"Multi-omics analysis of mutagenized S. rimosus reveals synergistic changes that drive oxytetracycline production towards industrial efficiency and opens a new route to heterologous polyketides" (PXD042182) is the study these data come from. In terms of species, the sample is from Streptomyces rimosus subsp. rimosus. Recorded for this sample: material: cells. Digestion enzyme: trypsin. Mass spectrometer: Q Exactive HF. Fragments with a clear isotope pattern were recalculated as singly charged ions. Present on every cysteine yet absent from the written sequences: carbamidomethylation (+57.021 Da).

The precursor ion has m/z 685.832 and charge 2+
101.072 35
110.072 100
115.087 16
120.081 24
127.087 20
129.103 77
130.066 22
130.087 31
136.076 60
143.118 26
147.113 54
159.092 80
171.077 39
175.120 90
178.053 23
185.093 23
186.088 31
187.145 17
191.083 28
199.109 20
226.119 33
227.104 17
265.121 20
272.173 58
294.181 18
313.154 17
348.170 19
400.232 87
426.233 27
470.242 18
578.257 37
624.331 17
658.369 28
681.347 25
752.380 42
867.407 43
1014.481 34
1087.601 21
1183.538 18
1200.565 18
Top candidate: AVWFDAGPHASGR (99%)
Modifications: none | Monoisotopic mass: 1369.6527 Da | Intensity explained: 39% | Backbone bonds with an ion: 7 of 12 | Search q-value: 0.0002 | Protein match: Linear gramicidin synthase subunit B (lgrB7, A0ABY3Z138) | Neutral mass: 1369.649 Da | Order taken from the database: A1-V2, P8-G12
Labelled peaks:
* 110.072 = immonium H
* 120.081 = immonium F
* 143.118 = a2
* 159.092 = immonium W
* 175.120 = y1
* 226.119 = int. AGP
* 624.331 = y6
* 681.347 = y7
* 752.380 = y8
* 867.407 = y9
* 1014.481 = y10
* 1183.538 = y11-NH3
* 1200.565 = y11